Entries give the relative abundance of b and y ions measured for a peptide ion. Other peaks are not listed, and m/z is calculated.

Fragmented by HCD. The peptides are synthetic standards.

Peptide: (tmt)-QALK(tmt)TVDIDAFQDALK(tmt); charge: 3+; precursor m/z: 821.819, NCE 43
peak 120.081 240 (immonium F)
peak 358.229 360 (b1)
peak 376.276 999 (y1)
peak 429.266 280 (b2)
peak 450.308 90 (b4++)
peak 489.360 240 (y2)
peak 500.831 160 (b5++)
peak 542.350 250 (b3)
peak 550.366 110 (b6++)
peak 560.397 519 (y3)
peak 607.879 909 (b7++)
peak 664.421 80 (b8++)
peak 675.424 230 (y4)
peak 721.935 729 (b9++)
peak 757.453 290 (b10++)
peak 803.482 140 (y5)
peak 830.987 50 (b11++)
peak 899.608 60 (b4)
peak 950.551 60 (y6)
peak 952.530 120 (b13++)
peak 1021.588 110 (y7)
peak 1442.862 50 (b9)

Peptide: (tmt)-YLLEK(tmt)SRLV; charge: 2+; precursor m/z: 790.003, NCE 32
peak 393.234 666 (b1)
peak 416.284 166 (y5++)
peak 506.318 333 (b2)
peak 619.402 166 (b3)
peak 674.921 999 (b7++)
peak 731.463 333 (b8++)
peak 748.444 333 (b4)
peak 831.561 333 (y5)
peak 960.604 166 (y6)
peak 1073.688 333 (y7)
peak 1186.772 333 (y8)

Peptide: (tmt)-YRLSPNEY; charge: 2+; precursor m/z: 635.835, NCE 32
peak 182.081 244 (y1)
peak 375.229 211 (b4++)
peak 480.777 377 (b6++)
peak 522.219 122 (y4)
peak 545.298 999 (b7++)
peak 549.335 144 (b2)
peak 662.419 67 (b3)
peak 749.451 211 (b4)
peak 960.546 189 (b6)
peak 1089.589 144 (b7)

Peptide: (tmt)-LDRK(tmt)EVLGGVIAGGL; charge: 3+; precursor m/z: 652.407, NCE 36
peak 132.102 350 (y1)
peak 189.123 320 (y2)
peak 246.145 120 (y3)
peak 317.182 70 (y4)
peak 343.254 40 (b1)
peak 430.266 20 (y5)
peak 458.281 60 (b2)
peak 486.324 20 (b4++)
peak 550.845 70 (b5++)
peak 600.379 50 (b6++)
peak 656.921 60 (b7++)
peak 685.432 60 (b8++)
peak 713.943 619 (b9++)
peak 749.469 629 (y13++)
peak 763.477 999 (b10++)
peak 820.019 470 (b11++)
peak 855.530 200 (y10)
peak 884.048 130 (b13++)
peak 912.559 140 (b14++)

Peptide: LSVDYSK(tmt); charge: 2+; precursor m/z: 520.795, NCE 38
peak 201.123 340 (b2)
peak 376.276 410 (y1)
peak 415.219 60 (b4)
peak 463.308 999 (y2)
peak 626.371 719 (y3)
peak 741.398 759 (y4)
peak 840.466 140 (y5)
peak 927.498 70 (y6)

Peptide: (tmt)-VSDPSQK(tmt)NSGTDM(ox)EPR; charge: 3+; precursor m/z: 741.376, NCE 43
peak 175.119 190 (y1)
peak 272.172 999 (y2)
peak 329.239 200 (b1)
peak 401.214 30 (y3)
peak 416.271 100 (b2)
peak 531.298 939 (b3)
peak 548.250 60 (y4)
peak 600.853 60 (b7++)
peak 657.875 40 (b8++)
peak 701.391 20 (b9++)
peak 715.382 30 (b5)
peak 729.901 10 (b10++)
peak 780.425 20 (b11++)
peak 837.939 140 (b12++)
peak 843.441 30 (b6)
peak 846.415 30 (y13++)

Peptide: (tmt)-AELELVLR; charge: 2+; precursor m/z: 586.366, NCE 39
peak 175.119 999 (y1)
peak 288.203 110 (y2)
peak 301.207 170 (b1)
peak 387.271 30 (y3)
peak 430.250 300 (b2)
peak 500.355 300 (y4)
peak 543.334 200 (b3)
peak 629.398 60 (y5)
peak 672.377 969 (b4)
peak 742.482 190 (y6)
peak 785.461 809 (b5)
peak 871.525 130 (y7)
peak 884.529 360 (b6)
peak 997.613 120 (b7)

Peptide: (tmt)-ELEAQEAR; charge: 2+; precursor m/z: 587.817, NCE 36
peak 175.119 679 (y1)
peak 246.156 999 (y2)
peak 359.213 350 (b1)
peak 472.297 180 (b2)
peak 574.294 290 (y5)
peak 601.339 569 (b3)
peak 672.377 280 (b4)
peak 703.337 60 (y6)
peak 800.435 519 (b5)
peak 816.421 260 (y7)
peak 929.478 559 (b6)
peak 1000.515 220 (b7)

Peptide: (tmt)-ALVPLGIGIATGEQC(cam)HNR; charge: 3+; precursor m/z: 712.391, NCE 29
peak 175.119 50 (y1)
peak 289.162 90 (y2)
peak 301.207 50 (b1)
peak 357.659 20 (y5++)
peak 414.291 140 (b2)
peak 422.180 10 (y6++)
peak 426.221 80 (y3)
peak 450.691 80 (y7++)
peak 501.215 160 (y8++)
peak 513.360 959 (b3)
peak 536.733 170 (y9++)
peak 586.251 100 (y4)
peak 593.275 60 (y10++)
peak 610.413 20 (b4)
peak 621.786 90 (y11++)
peak 678.328 30 (y12++)
peak 706.839 10 (y13++)
peak 714.310 140 (y5)
peak 723.497 200 (b5)
peak 780.518 999 (b6)
peak 811.907 20 (y15++)
peak 843.353 100 (y6)
peak 893.602 200 (b7)
peak 900.374 430 (y7)
peak 950.624 679 (b8)
peak 1001.422 609 (y8)
peak 1063.708 80 (b9)
peak 1072.459 639 (y9)
peak 1134.745 50 (b10)
peak 1185.543 90 (y10)
peak 1235.792 20 (b11)
peak 1242.564 290 (y11)
peak 1355.648 10 (y12)
peak 1412.670 30 (y13)

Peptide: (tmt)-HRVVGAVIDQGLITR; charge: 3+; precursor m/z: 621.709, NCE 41
peak 175.119 480 (y1)
peak 262.169 50 (b2++)
peak 425.266 170 (b6++)
peak 474.801 160 (b7++)
peak 531.343 120 (b8++)
peak 559.356 160 (y5)
peak 588.856 440 (b9++)
peak 621.364 999 (y12++)
peak 652.885 180 (b10++)
peak 681.396 300 (b11++)
peak 687.415 639 (y6)
peak 802.442 440 (y7)
peak 849.526 130 (b6)
peak 915.526 190 (y8)
peak 948.594 170 (b7)
peak 1142.653 90 (y11)
peak 1241.721 100 (y12)